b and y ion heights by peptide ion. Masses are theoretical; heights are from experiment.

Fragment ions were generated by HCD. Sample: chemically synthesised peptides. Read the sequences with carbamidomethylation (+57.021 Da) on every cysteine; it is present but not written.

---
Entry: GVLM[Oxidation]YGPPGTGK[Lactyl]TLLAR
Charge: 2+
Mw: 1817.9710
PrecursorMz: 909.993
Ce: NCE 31
mz: [175.119, 246.156, 270.181, 359.240, 417.217, 472.324, 543.319, 573.372, 580.280, 591.846, 620.356, 701.888, 730.876, 787.418, 830.509, 881.482, 931.557, 988.579, 989.476, 1085.631, 1182.684, 1239.706, 1402.769, 1460.745, 1549.804, 1573.829]
intensity: [100, 12, 50, 8, 28, 13, 9, 11, 5, 74, 1, 4, 3, 6, 14, 9, 4, 1, 4, 36, 84, 92, 61, 1, 2, 5]
ann: ["y1+", "y2+", "b3+", "y3+", "b4+", "y4+", "y10++", "y5+", "b5+", "y11++", "y12++", "y13++", "b14++", "b15++", "y7+", "y16++", "y8+", "y9+", "b10+", "y10+", "y11+", "y12+", "y13+", "b14+", "y14+", "b15+"]

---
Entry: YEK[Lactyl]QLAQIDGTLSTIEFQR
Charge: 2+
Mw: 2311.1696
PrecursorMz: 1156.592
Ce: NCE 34
mz: [175.119, 303.178, 450.246, 493.229, 579.289, 581.293, 621.288, 805.409, 880.452, 1151.605, 1266.632, 1379.717, 1507.775, 1578.812, 1691.896]
intensity: [82, 20, 19, 45, 30, 16, 22, 26, 31, 100, 80, 48, 62, 59, 29]
ann: ["y1+", "y2+", "y3+", "b3+", "y4+", "b9++", "b4+", "b6+", "y7+", "y10+", "y11+", "y12+", "y13+", "y14+", "y15+"]

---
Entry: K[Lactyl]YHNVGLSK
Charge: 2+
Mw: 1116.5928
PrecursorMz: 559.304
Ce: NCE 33
mz: [147.113, 234.145, 347.229, 357.682, 364.187, 377.714, 386.193, 404.250, 459.246, 486.251, 501.246, 503.319, 615.289, 617.362, 714.357, 754.421, 771.378, 884.462, 917.484, 971.495]
intensity: [43, 87, 8, 2, 16, 58, 13, 33, 17, 4, 34, 24, 31, 49, 27, 100, 50, 41, 27, 11]
ann: ["y1+", "y2+", "y3+", "b5++", "b2+", "y7++", "b6++", "y4+", "y8++", "b8++", "b3+", "y5+", "b4+", "y6+", "b5+", "y7+", "b6+", "b7+", "y8+", "b8+"]

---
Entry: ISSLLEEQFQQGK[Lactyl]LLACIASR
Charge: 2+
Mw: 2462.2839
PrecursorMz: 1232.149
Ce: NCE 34
mz: [175.119, 201.123, 262.151, 288.155, 333.188, 401.239, 446.272, 514.324, 643.366, 772.409, 837.441, 900.467, 910.970, 1047.536, 1160.646, 1175.594, 1288.704, 1303.653, 1360.674, 1673.875]
intensity: [65, 40, 58, 74, 100, 83, 66, 22, 17, 16, 7, 20, 6, 16, 50, 9, 25, 5, 6, 10]
ann: ["y1+", "b2+", "y2+", "b3+", "y3+", "b4+", "y4+", "b5+", "b6+", "b7+", "b14++", "b8+", "y15++", "b9+", "y10+", "b10+", "y11+", "b11+", "b12+", "b14+"]

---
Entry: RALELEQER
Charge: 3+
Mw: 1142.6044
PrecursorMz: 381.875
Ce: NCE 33
mz: [175.119, 228.146, 304.162, 341.230, 432.220, 470.272, 561.263, 583.356, 674.347, 712.399, 803.389]
intensity: [48, 17, 17, 45, 41, 100, 39, 18, 10, 3, 1]
ann: ["y1+", "b2+", "y2+", "b3+", "y3+", "b4+", "y4+", "b5+", "y5+", "b6+", "y6+"]

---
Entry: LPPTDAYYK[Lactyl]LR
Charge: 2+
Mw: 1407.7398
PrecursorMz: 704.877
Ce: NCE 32
mz: [175.119, 211.144, 288.203, 409.245, 443.245, 488.319, 561.279, 599.809, 617.821, 648.335, 651.382, 814.446, 885.483, 921.435, 1000.510, 1101.557, 1121.551, 1198.610, 1295.663]
intensity: [33, 29, 7, 1, 4, 4, 10, 12, 1, 100, 7, 10, 12, 4, 15, 14, 1, 84, 2]
ann: ["y1+", "b2+", "y2+", "b4+", "y6++", "y3+", "b9++", "y9++", "b10++", "y10++", "y4+", "y5+", "y6+", "b8+", "y7+", "y8+", "b9+", "y9+", "y10+"]

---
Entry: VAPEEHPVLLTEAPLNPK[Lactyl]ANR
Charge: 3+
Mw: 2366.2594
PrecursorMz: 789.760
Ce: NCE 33
mz: [171.113, 175.119, 329.188, 360.199, 486.761, 491.277, 526.796, 657.368, 663.310, 760.362, 771.411, 859.431, 884.495, 972.515, 981.548, 1052.585, 1085.599, 1099.084, 1181.627, 1282.675, 1315.689, 1386.726, 1704.964]
intensity: [10, 13, 10, 5, 3, 13, 4, 45, 10, 4, 35, 4, 12, 9, 100, 14, 11, 4, 6, 5, 8, 11, 4]
ann: ["b2+", "y1+", "y5++", "y3+", "b9++", "y8++", "y9++", "y5+", "b6+", "b7+", "y6+", "b8+", "y7+", "b9+", "y8+", "y9+", "b10+", "y19++", "y10+", "y11+", "b12+", "b13+", "y15+"]

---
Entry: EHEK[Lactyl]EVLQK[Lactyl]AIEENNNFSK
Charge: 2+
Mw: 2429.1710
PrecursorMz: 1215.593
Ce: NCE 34
mz: [147.113, 234.145, 267.109, 381.213, 396.151, 495.256, 596.267, 609.299, 723.342, 725.310, 824.378, 852.385, 937.463, 981.427, 1065.521, 1094.511, 1165.548, 1265.637, 1336.674, 1365.664, 1493.723, 1705.875]
intensity: [14, 31, 100, 28, 99, 25, 66, 28, 34, 96, 87, 35, 33, 54, 30, 41, 64, 19, 25, 28, 23, 20]
ann: ["y1+", "y2+", "b2+", "y3+", "b3+", "y4+", "b4+", "y5+", "y6+", "b5+", "b6+", "y7+", "b7+", "y8+", "b8+", "y9+", "y10+", "b9+", "b10+", "y11+", "y12+", "y14+"]

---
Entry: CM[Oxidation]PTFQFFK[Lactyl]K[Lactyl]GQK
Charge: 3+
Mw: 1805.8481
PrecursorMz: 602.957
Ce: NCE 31
mz: [138.089, 147.113, 266.658, 275.171, 332.193, 366.716, 440.250, 513.785, 532.309, 732.425, 766.849, 879.493, 1026.562, 1154.620, 1301.689, 1402.737]
intensity: [1, 81, 1, 18, 63, 3, 26, 7, 89, 100, 1, 94, 57, 4, 1, 1]
ann: ["y2++", "y1+", "y4++", "y2+", "y3+", "y5++", "y6++", "y7++", "y4+", "y5+", "b11++", "y6+", "y7+", "y8+", "y9+", "y10+"]

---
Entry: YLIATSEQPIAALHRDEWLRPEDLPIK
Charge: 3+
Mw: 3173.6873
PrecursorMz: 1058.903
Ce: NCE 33
mz: [147.113, 260.197, 277.155, 357.250, 390.239, 461.276, 470.334, 811.456, 994.539, 1030.058, 1135.126, 1199.156, 1263.677, 1266.720, 1307.193, 1353.188, 1357.717, 1393.235, 1395.763, 1449.777, 1514.798]
intensity: [25, 3, 100, 12, 23, 7, 18, 7, 4, 4, 43, 22, 13, 8, 42, 13, 45, 51, 8, 30, 7]
ann: ["y1+", "y2+", "b2+", "y3+", "b3+", "b4+", "y4+", "y7+", "y16++", "y17++", "y19++", "y20++", "y21++", "y10+", "y22++", "b23++", "y23++", "y24++", "y11+", "y25++", "b26++"]

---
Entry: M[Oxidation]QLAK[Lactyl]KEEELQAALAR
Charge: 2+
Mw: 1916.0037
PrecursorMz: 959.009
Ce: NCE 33
mz: [175.119, 246.156, 276.101, 359.240, 389.185, 430.277, 460.222, 501.314, 629.373, 660.339, 742.457, 871.500, 917.476, 1000.542, 1129.585, 1257.680, 1457.796, 1528.833]
intensity: [71, 19, 85, 24, 88, 19, 40, 19, 24, 13, 32, 18, 23, 51, 100, 86, 30, 24]
ann: ["y1+", "y2+", "b2+", "y3+", "b3+", "y4+", "b4+", "y5+", "y6+", "b5+", "y7+", "y8+", "b7+", "y9+", "y10+", "y11+", "y12+", "y13+"]

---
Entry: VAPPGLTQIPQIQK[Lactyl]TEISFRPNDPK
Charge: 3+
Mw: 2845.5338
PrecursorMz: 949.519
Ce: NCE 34
mz: [147.113, 171.113, 244.166, 268.166, 365.218, 473.235, 535.324, 537.291, 570.288, 726.389, 752.394, 873.458, 887.491, 960.490, 985.521, 1073.574, 1156.616, 1202.616, 1303.664, 1503.780, 1543.884, 1631.839, 1970.034]
intensity: [12, 7, 100, 5, 10, 2, 2, 11, 4, 3, 3, 3, 2, 15, 9, 79, 4, 8, 14, 9, 7, 5, 4]
ann: ["y1+", "b2+", "y2+", "b3+", "b4+", "y4+", "b6+", "y9++", "y5+", "y6+", "y12++", "y7+", "b16++", "y8+", "y16++", "y9+", "y19++", "y10+", "y11+", "y12+", "b14+", "y13+", "y16+"]